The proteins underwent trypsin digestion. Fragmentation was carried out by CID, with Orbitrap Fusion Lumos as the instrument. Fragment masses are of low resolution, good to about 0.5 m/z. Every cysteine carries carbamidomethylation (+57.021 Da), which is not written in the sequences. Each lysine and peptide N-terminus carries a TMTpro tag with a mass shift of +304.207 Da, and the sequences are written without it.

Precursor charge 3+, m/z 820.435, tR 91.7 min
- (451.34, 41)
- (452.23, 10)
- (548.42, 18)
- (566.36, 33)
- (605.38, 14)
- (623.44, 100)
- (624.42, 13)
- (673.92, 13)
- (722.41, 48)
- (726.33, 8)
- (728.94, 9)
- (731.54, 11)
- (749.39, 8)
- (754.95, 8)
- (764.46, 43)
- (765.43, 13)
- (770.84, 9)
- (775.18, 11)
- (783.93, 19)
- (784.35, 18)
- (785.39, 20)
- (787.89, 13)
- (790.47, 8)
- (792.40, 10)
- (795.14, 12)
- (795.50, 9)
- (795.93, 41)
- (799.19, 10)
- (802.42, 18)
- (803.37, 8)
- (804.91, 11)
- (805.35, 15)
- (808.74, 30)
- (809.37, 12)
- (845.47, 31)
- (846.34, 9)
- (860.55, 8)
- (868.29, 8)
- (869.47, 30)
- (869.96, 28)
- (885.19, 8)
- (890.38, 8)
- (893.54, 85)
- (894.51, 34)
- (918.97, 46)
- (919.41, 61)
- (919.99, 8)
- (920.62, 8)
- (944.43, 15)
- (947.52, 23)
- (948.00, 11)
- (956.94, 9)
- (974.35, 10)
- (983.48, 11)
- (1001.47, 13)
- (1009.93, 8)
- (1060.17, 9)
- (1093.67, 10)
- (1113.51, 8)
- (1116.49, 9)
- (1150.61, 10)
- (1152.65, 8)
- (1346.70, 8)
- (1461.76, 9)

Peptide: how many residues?
Number of residues: 16.

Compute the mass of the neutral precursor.
Applying (m/z − 1.00728) × 3 yields 2458.283 Da.

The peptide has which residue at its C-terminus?
K (lysine).

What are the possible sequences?
FQALEPNELDFEVGDK, high, 99%

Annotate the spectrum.
451.34 -> y1; 566.36 -> y2; 623.44 -> y3 or a3; 673.92 -> b9^2; 722.41 -> y4; 731.54 -> b10^2; 764.46 -> b4; 765.43 -> b4 M+1; 783.93 -> y11^2; 795.93 -> b11-18^2; 804.91 -> b11^2; 860.55 -> b12-18^2; 869.47 -> b12^2; 893.54 -> b5; 894.51 -> b5 M+1; 919.41 -> b13^2; 947.52 -> b14^2; 1113.51 -> y7; 1346.70 -> b9; 1461.76 -> b10

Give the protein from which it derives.
Dynamin-binding protein (DNMBP, Q6XZF7), residues 254 to 269.

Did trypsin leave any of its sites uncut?
None.

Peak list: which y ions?
y1, y2, y4, y7 and y11.